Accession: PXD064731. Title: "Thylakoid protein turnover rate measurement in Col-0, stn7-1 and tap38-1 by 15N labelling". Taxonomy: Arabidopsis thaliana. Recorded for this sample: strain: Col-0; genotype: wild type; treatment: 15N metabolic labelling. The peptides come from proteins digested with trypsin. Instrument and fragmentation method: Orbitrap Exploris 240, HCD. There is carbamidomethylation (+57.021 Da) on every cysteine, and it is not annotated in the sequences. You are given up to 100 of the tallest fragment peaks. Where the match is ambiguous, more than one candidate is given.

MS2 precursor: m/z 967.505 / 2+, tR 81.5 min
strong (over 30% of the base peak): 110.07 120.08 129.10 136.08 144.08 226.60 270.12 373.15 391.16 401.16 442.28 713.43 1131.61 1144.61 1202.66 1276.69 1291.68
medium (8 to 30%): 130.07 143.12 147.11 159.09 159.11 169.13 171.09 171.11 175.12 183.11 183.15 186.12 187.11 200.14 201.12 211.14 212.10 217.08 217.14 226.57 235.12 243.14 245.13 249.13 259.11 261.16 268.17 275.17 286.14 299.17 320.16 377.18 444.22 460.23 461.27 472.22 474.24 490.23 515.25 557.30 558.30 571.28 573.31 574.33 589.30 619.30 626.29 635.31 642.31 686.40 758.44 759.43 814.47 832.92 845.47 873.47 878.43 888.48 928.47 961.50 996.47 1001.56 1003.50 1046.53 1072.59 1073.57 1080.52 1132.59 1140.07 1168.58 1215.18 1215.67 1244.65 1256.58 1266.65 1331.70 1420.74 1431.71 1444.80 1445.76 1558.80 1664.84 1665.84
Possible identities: {"EFNVLEAGLWNSISLNK": 0.99}
Theoretical neutral mass: 1932.9945 Da
Bond coverage: 9 of 16
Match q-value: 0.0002
What each peak is: 120.08 immonium F; 1131.61 y10; 129.10 y1-18; 373.15 b3-18; 391.16 b3; 1202.66 y11; 1331.70 y12; 147.11 y1; 159.09 immonium W; 261.16 y2; 472.22 b4-18; 461.27 y4; 1444.80 y13; 961.50 y8; 249.13 a2; 1256.58 b11-17; 259.11 b2-18; 490.23 b4